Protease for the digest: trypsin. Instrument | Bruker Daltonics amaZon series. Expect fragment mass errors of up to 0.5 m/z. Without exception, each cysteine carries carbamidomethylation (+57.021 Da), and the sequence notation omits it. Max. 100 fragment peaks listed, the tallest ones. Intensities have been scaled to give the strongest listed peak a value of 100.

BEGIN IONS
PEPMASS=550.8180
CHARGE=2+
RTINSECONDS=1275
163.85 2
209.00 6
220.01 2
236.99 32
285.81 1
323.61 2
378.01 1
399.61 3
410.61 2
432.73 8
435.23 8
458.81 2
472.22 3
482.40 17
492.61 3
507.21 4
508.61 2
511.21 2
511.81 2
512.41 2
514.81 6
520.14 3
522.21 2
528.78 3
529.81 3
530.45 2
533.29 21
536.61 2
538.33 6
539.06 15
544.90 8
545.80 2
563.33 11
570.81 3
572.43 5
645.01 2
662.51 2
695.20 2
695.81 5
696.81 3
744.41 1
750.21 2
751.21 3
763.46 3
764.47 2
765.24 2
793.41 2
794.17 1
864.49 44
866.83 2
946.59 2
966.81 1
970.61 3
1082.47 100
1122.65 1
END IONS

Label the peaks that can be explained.
b2: 236.99
y7++: 432.73
y3: 435.23
y8++: 482.40
b5: 538.33
y4: 563.33
y5: 662.51
y7: 864.49
y8-NH3: 946.59

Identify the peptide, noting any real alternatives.
1. HVTTVKPYR, probability 0.99

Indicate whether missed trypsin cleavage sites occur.
No.

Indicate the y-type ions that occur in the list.
y3, y4, y5, y7 and y8.

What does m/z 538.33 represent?
The peak at m/z 538.33 is the ion b5, which here means the first 5 residues (HVTTV), charge 1+.

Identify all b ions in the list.
b2 and b5.